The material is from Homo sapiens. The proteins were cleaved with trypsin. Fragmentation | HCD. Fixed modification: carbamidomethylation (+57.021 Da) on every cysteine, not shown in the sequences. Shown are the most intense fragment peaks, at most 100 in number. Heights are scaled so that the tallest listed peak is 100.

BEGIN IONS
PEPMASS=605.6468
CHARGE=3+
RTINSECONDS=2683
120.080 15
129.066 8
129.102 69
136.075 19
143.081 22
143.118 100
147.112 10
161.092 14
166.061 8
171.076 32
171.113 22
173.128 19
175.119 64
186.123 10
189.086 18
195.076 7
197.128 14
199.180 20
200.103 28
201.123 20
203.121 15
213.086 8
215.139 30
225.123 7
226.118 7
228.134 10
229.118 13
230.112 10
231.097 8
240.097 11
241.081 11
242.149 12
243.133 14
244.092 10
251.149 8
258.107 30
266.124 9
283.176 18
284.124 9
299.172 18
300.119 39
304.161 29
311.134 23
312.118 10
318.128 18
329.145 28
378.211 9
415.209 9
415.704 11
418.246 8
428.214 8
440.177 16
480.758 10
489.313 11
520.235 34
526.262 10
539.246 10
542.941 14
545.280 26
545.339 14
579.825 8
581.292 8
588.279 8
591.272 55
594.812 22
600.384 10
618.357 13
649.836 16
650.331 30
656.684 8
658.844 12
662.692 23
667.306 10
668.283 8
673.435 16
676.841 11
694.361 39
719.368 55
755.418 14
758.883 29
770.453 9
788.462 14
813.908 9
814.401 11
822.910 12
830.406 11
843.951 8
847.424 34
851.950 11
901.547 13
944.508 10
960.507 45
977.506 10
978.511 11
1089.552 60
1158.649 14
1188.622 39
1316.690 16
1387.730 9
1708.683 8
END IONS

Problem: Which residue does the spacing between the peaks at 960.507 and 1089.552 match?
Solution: Gap of 129.045 observed, consistent with residue mass 129.043 for glutamate (E).

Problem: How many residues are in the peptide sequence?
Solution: Number of residues: 16.

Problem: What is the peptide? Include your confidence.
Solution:
* GIQEAQVELQKASEER	firm

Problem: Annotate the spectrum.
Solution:
mz,ion
143.118,a2
175.119,y1
1089.552,y9
591.272,y5
719.368,y6
960.507,y8
694.361,y12^2+
1188.622,y10
520.235,y4
847.424,y7
258.107,QE internal
215.139,EL-CO internal
650.331,y11-NH3^2+
758.883,y13^2+
304.161,y2
200.103,AQ internal
329.145,QEA internal
545.280,y9^2+
311.134,QEA-H2O internal
594.812,y10^2+
171.113,b2
201.123,VE-CO internal
299.172,b3
1316.690,y11
649.836,y11-H2O^2+
243.133,EL internal
229.118,VE internal
242.149,IQ internal
658.844,y11^2+
822.910,y14^2+
830.406,y7-NH3
240.097,QE-H2O internal
415.704,y7-NH3^2+
814.401,y14-NH3^2+
480.758,y8^2+
228.134,QV internal
230.112,QE-CO internal
813.908,y14-H2O^2+
415.209,y7-H2O^2+
428.214,b4
225.123,EL-H2O internal

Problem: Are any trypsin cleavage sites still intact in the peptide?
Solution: Cleavage was missed after K11, for a total of 1.